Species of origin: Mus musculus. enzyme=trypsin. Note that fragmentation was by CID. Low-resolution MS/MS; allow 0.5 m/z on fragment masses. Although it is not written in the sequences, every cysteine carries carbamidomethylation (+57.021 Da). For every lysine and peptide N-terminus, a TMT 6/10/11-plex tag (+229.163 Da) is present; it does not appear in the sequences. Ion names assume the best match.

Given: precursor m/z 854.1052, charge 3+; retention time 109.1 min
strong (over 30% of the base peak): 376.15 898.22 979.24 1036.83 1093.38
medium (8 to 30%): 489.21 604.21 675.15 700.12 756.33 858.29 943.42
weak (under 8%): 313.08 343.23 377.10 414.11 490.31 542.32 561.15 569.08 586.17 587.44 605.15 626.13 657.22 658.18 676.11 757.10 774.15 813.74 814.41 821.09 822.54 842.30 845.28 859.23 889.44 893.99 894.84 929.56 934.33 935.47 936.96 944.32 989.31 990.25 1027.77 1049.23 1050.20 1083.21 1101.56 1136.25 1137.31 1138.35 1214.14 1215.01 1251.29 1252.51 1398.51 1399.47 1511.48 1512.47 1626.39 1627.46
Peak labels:
1093.38 → b17^2
979.24 → b15^2
376.15 → y1
1036.83 → b16^2
604.21 → y3
675.15 → y4
489.21 → y2
943.42 → b14^2
700.12 → b10^2
756.33 → b11^2 or y5-H2O
858.29 → b6
377.10 → y1 13C
676.11 → y4 13C
657.22 → y4-H2O
934.33 → y6
605.15 → y3 13C
490.31 → y2 13C
893.99 → b13^2
859.23 → b6 13C
813.74 → b12^2
989.31 → b7
586.17 → y3-H2O
935.47 → y6 13C
1399.47 → b10 13C
1398.51 → b10
626.13 → b9^2
343.23 → b1
1511.48 → b11
658.18 → y4-H2O 13C
1512.47 → b11 13C
414.11 → b2
Best hit: LAQCGVMFDFLDCVADLK - near certain, 99%
PTMs: only the fixed ones; Elemental formula: C108[13C]8H184N24[15N]2O32S3; Calculated monoisotopic mass: 2559.2941 Da; Precursor mass error: -0.1 ppm; Intensity explained: 75%; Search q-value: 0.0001; Taxon: Mus musculus; Stretches of unproven order: Q3-V6, F8-D9